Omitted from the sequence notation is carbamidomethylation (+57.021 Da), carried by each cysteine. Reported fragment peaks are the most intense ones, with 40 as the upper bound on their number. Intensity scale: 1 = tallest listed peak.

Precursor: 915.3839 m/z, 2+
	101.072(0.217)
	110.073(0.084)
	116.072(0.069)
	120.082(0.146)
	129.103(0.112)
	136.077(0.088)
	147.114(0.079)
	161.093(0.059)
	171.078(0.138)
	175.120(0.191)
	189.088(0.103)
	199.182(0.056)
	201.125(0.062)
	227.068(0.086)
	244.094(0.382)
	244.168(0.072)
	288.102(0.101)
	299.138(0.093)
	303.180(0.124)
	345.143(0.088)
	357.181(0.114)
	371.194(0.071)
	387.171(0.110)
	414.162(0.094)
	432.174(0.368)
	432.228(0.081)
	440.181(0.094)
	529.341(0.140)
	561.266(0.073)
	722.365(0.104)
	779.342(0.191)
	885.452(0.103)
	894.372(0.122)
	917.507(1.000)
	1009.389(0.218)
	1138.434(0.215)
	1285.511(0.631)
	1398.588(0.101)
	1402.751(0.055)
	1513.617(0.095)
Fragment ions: immonium Q 101.07 | immonium F 120.08 | a2 161.09 | b2-H2O 171.08 | y1 175.12 | b2 189.09 | int(QD) 244.09 | b3-H2O 299.14 | y2 303.18 | int(TQD) 345.14 | int(QDI) 357.18 | b4-H2O 414.16 | b4 432.17 | y3 432.23 | y4 561.27 | y6 779.34 | y7 894.37 | y8 1009.39 | y9 1138.43 | y10 1285.51 | y11 1398.59 | y12 1513.62
Possible sequences: {"STQDIFEDDSMEEQR": "99%"}
Modifications: none; Molecular formula: C73H112N20O33S; Calculated monoisotopic mass: 1828.7421 Da; Mass error: +6.1 ppm; Cleavages seen: 12 of 14; Source protein: CCR4-Not complex 3'-5'-exoribonuclease subunit Ccr4 (CCR4, Q5A761); Protein positions: 268-282; Taxon: Candida albicans; Observed mass: 1828.753 Da; Residues whose order the peaks leave open: S1-T2, S10-M11

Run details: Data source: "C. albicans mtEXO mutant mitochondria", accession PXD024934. Biological source: Candida albicans. Recorded for this sample: material: isolated mitochondria; extract: FASP trypsin digest. Protein digestion was performed with trypsin. Data were collected with HCD fragmentation on LTQ Orbitrap Elite.